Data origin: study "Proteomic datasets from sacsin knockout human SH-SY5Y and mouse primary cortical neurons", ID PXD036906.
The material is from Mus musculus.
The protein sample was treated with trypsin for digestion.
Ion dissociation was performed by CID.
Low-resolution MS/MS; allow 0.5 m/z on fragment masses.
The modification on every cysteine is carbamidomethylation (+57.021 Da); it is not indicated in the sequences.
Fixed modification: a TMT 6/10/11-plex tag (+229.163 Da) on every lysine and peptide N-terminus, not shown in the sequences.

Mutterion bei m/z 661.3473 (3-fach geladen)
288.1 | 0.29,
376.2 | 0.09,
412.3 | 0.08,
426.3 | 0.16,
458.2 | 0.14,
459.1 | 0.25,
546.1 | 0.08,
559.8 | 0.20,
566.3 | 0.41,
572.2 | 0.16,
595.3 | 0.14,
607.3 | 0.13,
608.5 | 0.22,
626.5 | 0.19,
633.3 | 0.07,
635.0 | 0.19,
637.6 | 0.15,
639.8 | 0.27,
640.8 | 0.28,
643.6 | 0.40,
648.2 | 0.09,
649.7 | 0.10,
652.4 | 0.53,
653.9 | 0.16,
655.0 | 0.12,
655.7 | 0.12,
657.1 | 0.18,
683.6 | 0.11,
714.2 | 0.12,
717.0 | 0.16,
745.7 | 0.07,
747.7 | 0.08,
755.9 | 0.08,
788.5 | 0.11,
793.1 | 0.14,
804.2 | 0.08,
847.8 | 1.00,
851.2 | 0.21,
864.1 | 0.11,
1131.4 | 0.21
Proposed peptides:
1) ALGADGHPGLAGFEGDLR, high
PTMs: only the fixed ones
Molecular formula: C84[13C]4H137N24[15N]O27
Precursor mass error: -1.0 ppm
Intensity explained: 45%
Protein: DDB1- and CUL4-associated factor 12-like protein 1 (Dcaf12l1, Q8CBW4)
Protein positions: 97-114
Residues the ladder does not order: A1-G3, A4-D5, P8-L10, G12-D16, L17-R18
Fragment annotation:
| m/z | ion |
|---|---|
| 288.1 | y(2)+ |
| 426.3 | b(7)++ |
| 559.8 | b(10)++ |
| 566.3 | y(11)++ |
| 595.3 | b(11)++ |
| 635.0 | y(12)++ |
| 657.1 | b(5)+ |
| 714.2 | b(6)+ |
| 755.9 | y(15)++ |
| 793.1 | y(7)+ |
| 847.8 | b(16)++ |
| 851.2 | b(7)+ |
| 864.1 | y(8)+ |
| 1131.4 | y(11)+ |